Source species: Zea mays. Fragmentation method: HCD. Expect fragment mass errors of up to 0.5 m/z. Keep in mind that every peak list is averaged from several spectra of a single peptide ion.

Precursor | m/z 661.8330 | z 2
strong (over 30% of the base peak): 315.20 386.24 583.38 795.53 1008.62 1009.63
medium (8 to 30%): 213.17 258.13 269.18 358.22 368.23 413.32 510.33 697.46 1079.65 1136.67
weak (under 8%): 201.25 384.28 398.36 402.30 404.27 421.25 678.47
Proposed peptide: DAGAAAAVIYSDAK (90%)
Chemical formula: C57H91N15O21; Theoretical neutral mass: 1321.6514 Da; Backbone bonds with an ion: 6 of 13; Stretches of unproven order: D1-A2, V8-I9, Y10-K14
Peaks accounted for:
y5 583.38
y7 795.53
y7++ 398.36
y10 1008.62
y11 1079.65
y12 1136.67
b4 315.20
b5 386.24
y2-NH3 201.25
y4-H2O 402.30
y6-H2O 678.47
b5-H2O 368.23
b7-H2O 510.33
a5 358.22
y10 M+1 1009.63